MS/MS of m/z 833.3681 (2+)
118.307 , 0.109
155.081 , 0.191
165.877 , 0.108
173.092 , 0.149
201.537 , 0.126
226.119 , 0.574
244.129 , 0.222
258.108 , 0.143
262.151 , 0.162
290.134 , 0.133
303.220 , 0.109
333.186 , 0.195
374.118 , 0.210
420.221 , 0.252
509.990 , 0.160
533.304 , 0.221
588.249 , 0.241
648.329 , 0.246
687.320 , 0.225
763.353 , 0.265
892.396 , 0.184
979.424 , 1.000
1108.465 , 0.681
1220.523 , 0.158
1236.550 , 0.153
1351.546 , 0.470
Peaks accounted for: [(262.151, "y2"), (333.186, "y3"), (420.221, "y4"), (533.304, "y5"), (648.329, "y6"), (763.353, "y7"), (892.396, "y8"), (979.424, "y9"), (1108.465, "y10"), (1236.550, "y11"), (1351.546, "y12"), (173.092, "b2"), (244.129, "b3"), (155.081, "b2-H2O"), (226.119, "b3-H2O"), (258.108, "QE internal")]
Rank 1: ATAADQESEDDLSASR
How sure: 99%
PTMs: none
Molecular formula: C64H104N20O32
Theoretical neutral mass: 1664.7126 Da
Source protein: FERM, ARHGEF and pleckstrin domain-containing protein 1 (FARP1, Q9Y4F1)
Measured neutral mass: 1664.722 Da
Order taken from the database: A1-T2, S15-R16

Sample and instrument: The analysed material came from Homo sapiens. Recorded for this sample: method: Q Exactive, LC-MS/MS. Peptides were fragmented with HCD.